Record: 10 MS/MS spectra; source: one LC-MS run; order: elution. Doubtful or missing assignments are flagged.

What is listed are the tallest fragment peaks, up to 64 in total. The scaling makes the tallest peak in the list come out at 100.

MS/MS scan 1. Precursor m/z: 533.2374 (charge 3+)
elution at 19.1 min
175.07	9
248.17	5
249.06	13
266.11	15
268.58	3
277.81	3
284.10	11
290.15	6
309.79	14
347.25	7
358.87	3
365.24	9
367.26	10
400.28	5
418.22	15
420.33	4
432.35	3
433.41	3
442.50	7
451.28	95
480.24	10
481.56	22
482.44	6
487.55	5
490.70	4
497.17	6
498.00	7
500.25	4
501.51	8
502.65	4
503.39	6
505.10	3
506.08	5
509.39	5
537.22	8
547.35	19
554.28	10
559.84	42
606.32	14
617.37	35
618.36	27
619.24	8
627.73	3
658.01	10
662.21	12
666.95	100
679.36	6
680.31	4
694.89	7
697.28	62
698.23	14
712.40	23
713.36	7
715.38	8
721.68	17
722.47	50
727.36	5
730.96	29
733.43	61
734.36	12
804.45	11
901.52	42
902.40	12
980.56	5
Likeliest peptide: HQVN[Deamidated]GC[Carbamidomethyl]PADAEKDR
Match probability: 99%
Also possible: none close
Modifications: deamidation on N4 and carbamidomethylation on C6
Elemental formula: C63H100N22O25S
Share of listed intensity explained: 76%
Bond coverage: 13 of 13
Labelled peaks: 175.07 = y1, 248.17 = b2-H2O, 249.06 = b2-NH3, 266.11 = b2, 290.15 = y2, 309.79 = y5²⁺, 347.25 = b3-H2O, 365.24 = b3, 367.26 = y6²⁺, 400.28 = y3-H2O, 418.22 = y3, 433.41 = b8²⁺, 451.28 = y8²⁺, 480.24 = b4, 490.70 = b9²⁺, 537.22 = b5, 547.35 = y4, 559.84 = y10²⁺, 617.37 = y11²⁺, 618.36 = y5, 619.24 = y5 isotope, 658.01 = y12-H2O²⁺, 666.95 = y12²⁺, 679.36 = b6-H2O, 697.28 = b6, 698.23 = b6 isotope, 712.40 = b13²⁺, 715.38 = y6-H2O, 730.96 = y13²⁺, 733.43 = y6, 734.36 = y6 isotope, 804.45 = y7, 901.52 = y8, 902.40 = y8 isotope, 980.56 = b9

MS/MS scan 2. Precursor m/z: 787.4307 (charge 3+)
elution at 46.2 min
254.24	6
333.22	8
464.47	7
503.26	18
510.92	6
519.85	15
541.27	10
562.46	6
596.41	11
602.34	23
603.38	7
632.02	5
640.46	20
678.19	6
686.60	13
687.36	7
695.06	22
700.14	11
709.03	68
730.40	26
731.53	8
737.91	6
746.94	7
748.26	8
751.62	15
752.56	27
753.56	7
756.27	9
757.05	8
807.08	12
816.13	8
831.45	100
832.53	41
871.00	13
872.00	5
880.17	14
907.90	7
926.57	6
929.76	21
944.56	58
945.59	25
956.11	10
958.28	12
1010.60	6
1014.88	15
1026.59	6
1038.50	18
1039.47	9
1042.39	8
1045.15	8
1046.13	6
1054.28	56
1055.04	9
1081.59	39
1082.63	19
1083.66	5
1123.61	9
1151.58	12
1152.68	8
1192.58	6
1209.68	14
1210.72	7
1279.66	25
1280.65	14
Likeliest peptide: PRPVGGTTGSQIQHLTQVGIASR
Match probability: 99%
Also possible: none close
Modifications: none
Elemental formula: C100H170N34O32
Share of listed intensity explained: 76%
Bond coverage: 12 of 22
Labelled peaks: 503.26 = y5, 519.85 = b11²⁺, 541.27 = y10²⁺, 596.41 = y11-H2O²⁺, 602.34 = y6, 603.38 = y6 isotope, 640.46 = b13²⁺, 709.03 = b14²⁺, 730.40 = y7, 731.53 = y7 isotope, 807.08 = b16-H2O²⁺, 816.13 = b16²⁺, 831.45 = y8, 832.53 = y8 isotope, 871.00 = b17-H2O²⁺, 880.17 = b17²⁺, 926.57 = y9-H2O, 929.76 = b18²⁺, 944.56 = y9, 945.59 = y9 isotope, 956.11 = y19²⁺, 958.28 = b19²⁺, 1014.88 = b20²⁺, 1038.50 = b11, 1039.47 = b11 isotope, 1045.15 = y21-H2O²⁺, 1054.28 = y21²⁺, 1081.59 = y10, 1082.63 = y10 isotope, 1151.58 = b12, 1152.68 = b12 isotope, 1192.58 = y11-NH3, 1209.68 = y11, 1210.72 = y11 isotope, 1279.66 = b13, 1280.65 = b13 isotope

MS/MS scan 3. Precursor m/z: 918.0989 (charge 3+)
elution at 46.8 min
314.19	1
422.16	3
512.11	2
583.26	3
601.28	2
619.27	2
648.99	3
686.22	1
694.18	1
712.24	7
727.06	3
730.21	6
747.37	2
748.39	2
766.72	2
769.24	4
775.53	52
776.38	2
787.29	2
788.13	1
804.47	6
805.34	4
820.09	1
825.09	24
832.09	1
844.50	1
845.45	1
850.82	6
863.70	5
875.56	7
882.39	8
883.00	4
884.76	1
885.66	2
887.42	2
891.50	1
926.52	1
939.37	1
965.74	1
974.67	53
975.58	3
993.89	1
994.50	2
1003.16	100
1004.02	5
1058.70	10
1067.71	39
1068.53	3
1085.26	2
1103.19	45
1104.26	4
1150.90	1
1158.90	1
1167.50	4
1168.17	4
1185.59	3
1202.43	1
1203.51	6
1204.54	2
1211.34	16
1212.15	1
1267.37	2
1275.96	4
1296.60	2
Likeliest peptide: TTESEAEGPSDVPRPGPAVAGPLN[Deamidated]SC[Carbamidomethyl]R
Match probability: 95%
Also possible: none close
Modifications: deamidation on N24 and carbamidomethylation on C26
Elemental formula: C113H182N34O44S
Share of listed intensity explained: 81%
Bond coverage: 14 of 26
Labelled peaks: 422.16 = y3, 648.99 = y13²⁺, 712.24 = y21³⁺, 727.06 = y14²⁺, 748.39 = b7, 775.53 = y15²⁺, 804.47 = y7, 825.09 = y16²⁺, 875.56 = y8, 882.39 = y17²⁺, 974.67 = y9 or y19²⁺, 1003.16 = y20²⁺, 1058.70 = y21-H2O²⁺, 1067.71 = y21²⁺, 1103.19 = y22²⁺, 1167.50 = y23²⁺, 1185.59 = b12-H2O, 1203.51 = b12, 1204.54 = b12 isotope, 1211.34 = y24²⁺, 1275.96 = y25²⁺, 1296.60 = y13

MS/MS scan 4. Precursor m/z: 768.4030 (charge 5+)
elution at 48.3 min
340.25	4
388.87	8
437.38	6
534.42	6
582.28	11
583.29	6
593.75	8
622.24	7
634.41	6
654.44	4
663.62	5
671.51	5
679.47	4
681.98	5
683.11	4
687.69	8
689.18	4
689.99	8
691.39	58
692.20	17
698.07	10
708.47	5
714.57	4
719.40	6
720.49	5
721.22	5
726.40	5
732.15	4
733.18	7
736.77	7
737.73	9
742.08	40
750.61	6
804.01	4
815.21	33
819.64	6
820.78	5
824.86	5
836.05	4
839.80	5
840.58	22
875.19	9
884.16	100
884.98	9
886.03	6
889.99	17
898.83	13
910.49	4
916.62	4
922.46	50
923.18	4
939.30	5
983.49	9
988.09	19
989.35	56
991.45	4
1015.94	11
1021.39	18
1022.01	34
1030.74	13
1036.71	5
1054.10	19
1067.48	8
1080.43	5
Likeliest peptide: TNRPLPPPPSQRPAEQPPVVGQVQEAPSIGLNN[Deamidated]SHK
Match probability: 45%
Also possible: TNRPLPPPPSQRPAEQPPVVGQVQEAPSIGLN[Deamidated]NSHK [40%]
Too few site-determining ions to place the modification firmly.
Labelled peaks (best match): 388.87 = b7²⁺, 582.28 = b5 or y5-H2O, 679.47 = b6, 687.69 = b19³⁺, 691.39 = y20³⁺, 815.21 = b23³⁺, 840.58 = y16²⁺, 884.16 = b16²⁺, 889.99 = y17²⁺, 988.09 = y19²⁺, 989.35 = y28³⁺, 1030.74 = b19²⁺, 1054.10 = y30³⁺, 1067.48 = y10

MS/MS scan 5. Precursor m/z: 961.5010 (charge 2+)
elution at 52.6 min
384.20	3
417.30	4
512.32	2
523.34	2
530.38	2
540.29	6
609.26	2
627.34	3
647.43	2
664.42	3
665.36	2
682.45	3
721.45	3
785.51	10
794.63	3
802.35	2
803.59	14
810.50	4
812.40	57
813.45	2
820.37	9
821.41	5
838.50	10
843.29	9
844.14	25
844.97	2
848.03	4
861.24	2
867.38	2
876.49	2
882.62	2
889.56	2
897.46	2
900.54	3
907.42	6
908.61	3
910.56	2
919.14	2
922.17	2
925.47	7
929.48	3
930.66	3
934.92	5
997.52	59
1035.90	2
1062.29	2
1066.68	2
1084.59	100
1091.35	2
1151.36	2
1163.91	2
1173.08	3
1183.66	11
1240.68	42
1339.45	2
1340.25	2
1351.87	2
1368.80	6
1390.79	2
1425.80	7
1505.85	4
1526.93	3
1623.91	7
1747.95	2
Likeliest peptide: LGGAPTGQGVSPSPS[Formyl]AILER
Match probability: 60%
Also possible: LGGAPTGQGVSPS[Formyl]PSAILER [25%]
Too few site-determining ions to place the modification firmly.
Source protein: SRC kinase signaling inhibitor 1 (Srcin1, Q9QWI6)
Protein positions: 420-439
Labelled peaks (best match): 417.30 = y3, 512.32 = y4-H2O, 530.38 = y4, 664.42 = b8-H2O, 682.45 = b8, 721.45 = b9-H2O, 803.59 = y16-H2O²⁺, 810.50 = a10, 812.40 = y16²⁺, 813.45 = y7, 820.37 = b10-H2O, 838.50 = b10, 848.03 = y17²⁺, 897.46 = a11, 900.54 = y8, 907.42 = b11-H2O, 925.47 = b11, 997.52 = y9, 1066.68 = y10-H2O, 1084.59 = y10, 1183.66 = y11, 1240.68 = y12, 1368.80 = y13, 1425.80 = y14, 1505.85 = b17, 1526.93 = y15, 1623.91 = y16, 1747.95 = b19

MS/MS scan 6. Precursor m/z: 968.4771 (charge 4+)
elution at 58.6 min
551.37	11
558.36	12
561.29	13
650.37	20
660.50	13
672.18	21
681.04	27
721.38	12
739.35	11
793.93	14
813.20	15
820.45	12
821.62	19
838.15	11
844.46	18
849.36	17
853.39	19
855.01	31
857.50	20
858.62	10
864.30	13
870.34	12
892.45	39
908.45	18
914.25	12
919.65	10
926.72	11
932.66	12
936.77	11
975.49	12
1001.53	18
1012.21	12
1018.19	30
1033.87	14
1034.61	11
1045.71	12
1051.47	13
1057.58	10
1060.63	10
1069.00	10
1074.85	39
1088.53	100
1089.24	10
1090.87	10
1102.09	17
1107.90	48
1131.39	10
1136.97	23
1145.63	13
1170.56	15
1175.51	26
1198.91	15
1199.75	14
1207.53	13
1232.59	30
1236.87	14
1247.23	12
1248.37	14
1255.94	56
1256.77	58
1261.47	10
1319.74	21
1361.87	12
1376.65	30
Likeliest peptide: HKDSLSNYVFQGQHPLTLNESNPNTVEVAVSTESK with an M+1 precursor
Match probability: 30%
Also possible: HKDSLSN[Deamidated]YVFQGQHPLTLNESNPNTVEVAVSTESK [25%]; HKDSLSNYVFQGQ[Deamidated]HPLTLNESNPNTVEVAVSTESK [10%]; HKDSLSNYVFQGQHPLTLN[Deamidated]ESNPNTVEVAVSTESK [5%]
Labelled peaks (best match): 551.37 = y5, 650.37 = y6, 660.50 = b11²⁺, 681.04 = y13²⁺, 721.38 = y7, 820.45 = y8, 821.62 = b14²⁺, 926.72 = b16²⁺, 1033.87 = b18²⁺, 1090.87 = b19²⁺, 1198.91 = b21²⁺, 1255.94 = b22²⁺, 1319.74 = b11, 1376.65 = b12

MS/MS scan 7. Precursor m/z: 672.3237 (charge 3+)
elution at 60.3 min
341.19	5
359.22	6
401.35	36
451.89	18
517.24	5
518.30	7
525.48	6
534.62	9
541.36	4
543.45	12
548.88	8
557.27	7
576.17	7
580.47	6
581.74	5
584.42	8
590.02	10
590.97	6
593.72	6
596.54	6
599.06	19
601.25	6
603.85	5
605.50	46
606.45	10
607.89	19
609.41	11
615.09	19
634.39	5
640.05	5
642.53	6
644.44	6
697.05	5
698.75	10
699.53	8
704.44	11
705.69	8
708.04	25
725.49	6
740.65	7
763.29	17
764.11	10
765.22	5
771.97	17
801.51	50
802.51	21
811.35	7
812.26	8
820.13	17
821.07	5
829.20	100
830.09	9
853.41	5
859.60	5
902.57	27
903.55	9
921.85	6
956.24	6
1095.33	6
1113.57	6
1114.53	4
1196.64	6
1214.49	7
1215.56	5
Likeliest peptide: DGWNQN[Deamidated]HFITPVSTLER
Match probability: 95%
Also possible: none close
Modifications: deamidation on N6
Elemental formula: C89H131N25O29
Share of listed intensity explained: 65%
Bond coverage: 10 of 16
Labelled peaks: 341.19 = b3-H2O, 359.22 = b3, 401.35 = y7²⁺, 451.89 = y8²⁺, 518.30 = y4, 557.27 = b9²⁺, 599.06 = b10-H2O²⁺, 601.25 = b5, 605.50 = y5, 606.45 = y5 isotope, 607.89 = b10²⁺, 615.09 = y15³⁺, 704.44 = y6, 708.04 = y12²⁺, 771.97 = y13²⁺, 801.51 = y7, 802.51 = y7 isotope, 820.13 = y14-H2O²⁺, 829.20 = y14²⁺, 853.41 = b7, 902.57 = y8, 903.55 = y8 isotope, 1113.57 = b9, 1114.53 = b9 isotope, 1214.49 = b10, 1215.56 = b10 isotope

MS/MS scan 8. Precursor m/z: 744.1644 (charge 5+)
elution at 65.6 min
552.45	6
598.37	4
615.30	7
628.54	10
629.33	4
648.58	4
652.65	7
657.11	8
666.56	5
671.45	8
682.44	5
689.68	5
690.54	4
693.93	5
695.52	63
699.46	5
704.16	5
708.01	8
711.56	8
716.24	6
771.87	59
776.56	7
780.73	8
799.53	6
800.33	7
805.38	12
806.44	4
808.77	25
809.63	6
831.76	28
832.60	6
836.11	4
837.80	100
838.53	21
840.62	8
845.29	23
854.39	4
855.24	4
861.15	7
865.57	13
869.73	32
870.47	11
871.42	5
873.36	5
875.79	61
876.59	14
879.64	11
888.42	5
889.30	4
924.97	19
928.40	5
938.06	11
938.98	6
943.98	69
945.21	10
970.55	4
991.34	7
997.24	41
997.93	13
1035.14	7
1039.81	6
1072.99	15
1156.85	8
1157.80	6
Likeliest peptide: LQVC[Carbamidomethyl]NLC[Carbamidomethyl]GFNPTPHLVEKTEWLC[Carbamidomethyl]LNC[Carbamidomethyl]QTKR with an M+1 precursor
Match probability: 60%
Also possible: none close
Labelled peaks: 615.30 = b5, 771.87 = y18³⁺, 805.38 = y19³⁺ or y12²⁺, 837.80 = y20³⁺, 870.47 = b7-H2O, 875.79 = y21³⁺, 888.42 = b7, 928.40 = b8-NH3, 997.24 = y24³⁺

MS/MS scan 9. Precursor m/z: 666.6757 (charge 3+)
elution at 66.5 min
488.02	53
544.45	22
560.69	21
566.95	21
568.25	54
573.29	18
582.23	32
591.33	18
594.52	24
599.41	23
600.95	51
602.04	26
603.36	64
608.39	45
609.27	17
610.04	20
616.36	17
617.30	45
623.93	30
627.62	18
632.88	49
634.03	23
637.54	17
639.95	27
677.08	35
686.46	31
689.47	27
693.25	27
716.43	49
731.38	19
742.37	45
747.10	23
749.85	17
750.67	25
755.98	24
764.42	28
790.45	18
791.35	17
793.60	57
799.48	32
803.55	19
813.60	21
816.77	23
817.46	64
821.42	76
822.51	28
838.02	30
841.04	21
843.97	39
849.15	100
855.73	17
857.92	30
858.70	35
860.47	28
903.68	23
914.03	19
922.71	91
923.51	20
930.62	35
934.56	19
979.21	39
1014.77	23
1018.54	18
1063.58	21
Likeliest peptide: HYAGDVVYSAIGFIDKNK with an M+1 precursor
Match probability: 95%
Also possible: none close
Modifications: none
Elemental formula: C92H137N23O27
Share of listed intensity explained: 20%
Bond coverage: 8 of 17
Source protein: Unconventional myosin-Id (Myo1d, Q5SYD0)
Protein positions: 507-524
Labelled peaks: 617.30 = y5, 742.37 = b7, 764.42 = y6, 813.60 = y15²⁺, 821.42 = y7, 822.51 = y7 isotope, 849.15 = y16²⁺, 930.62 = y17²⁺, 934.56 = y8, 1063.58 = b10

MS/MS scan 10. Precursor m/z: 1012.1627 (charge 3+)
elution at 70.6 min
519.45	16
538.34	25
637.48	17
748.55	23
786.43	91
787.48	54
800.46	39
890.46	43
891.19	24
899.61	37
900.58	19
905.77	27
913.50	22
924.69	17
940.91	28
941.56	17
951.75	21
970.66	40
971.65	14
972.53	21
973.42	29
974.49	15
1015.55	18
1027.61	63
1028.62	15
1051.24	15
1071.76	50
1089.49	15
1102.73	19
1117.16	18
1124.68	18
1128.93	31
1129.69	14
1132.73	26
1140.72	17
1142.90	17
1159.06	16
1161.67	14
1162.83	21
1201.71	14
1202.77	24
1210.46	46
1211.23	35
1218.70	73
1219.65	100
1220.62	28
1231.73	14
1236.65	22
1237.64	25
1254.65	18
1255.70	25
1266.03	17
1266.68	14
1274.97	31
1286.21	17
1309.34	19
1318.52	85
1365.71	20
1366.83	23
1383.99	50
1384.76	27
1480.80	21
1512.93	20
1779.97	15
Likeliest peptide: GPIMSQYDNM[Oxidation]TPAVQEDLGGIYVIHLR with an M+1 precursor
Match probability: 90%
Also possible: none close
Modifications: oxidation on M10
Elemental formula: C133H209N35O42S2
Share of listed intensity explained: 43%
Bond coverage: 18 of 26
Source protein: Rho GTPase-activating protein 32 (Arhgap32, Q811P8)
Protein positions: 1770-1796
Labelled peaks: 538.34 = y4, 637.48 = y5, 800.46 = y6, 890.46 = y16²⁺, 913.50 = y7, 940.91 = y17²⁺, 970.66 = y8, 971.65 = y8 isotope, 1027.61 = y9, 1028.62 = y9 isotope, 1071.76 = y19²⁺, 1128.93 = y20²⁺, 1140.72 = y10, 1201.71 = y21-H2O²⁺, 1210.46 = y21²⁺, 1254.65 = b11, 1255.70 = y11, 1274.97 = y22²⁺, 1309.34 = y23-H2O²⁺, 1318.52 = y23²⁺, 1366.83 = y12-H2O, 1383.99 = y24²⁺, 1384.76 = y12, 1512.93 = y13, 1779.97 = y16

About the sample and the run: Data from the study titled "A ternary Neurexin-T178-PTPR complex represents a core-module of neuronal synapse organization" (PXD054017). Species listed for the study: Mus musculus and Rattus norvegicus. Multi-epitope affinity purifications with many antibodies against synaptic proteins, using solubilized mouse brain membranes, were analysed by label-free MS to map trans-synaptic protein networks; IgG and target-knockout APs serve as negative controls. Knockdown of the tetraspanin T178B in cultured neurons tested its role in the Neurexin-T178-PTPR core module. The sample: material: brain membrane fraction; treatment: affinity purification with anti-NRX1A; method: Orbitrap Elite, CID top10. Proteins were proteolysed with trypsin. Fragmentation used: CID. Fragment tolerance: 0.5 m/z.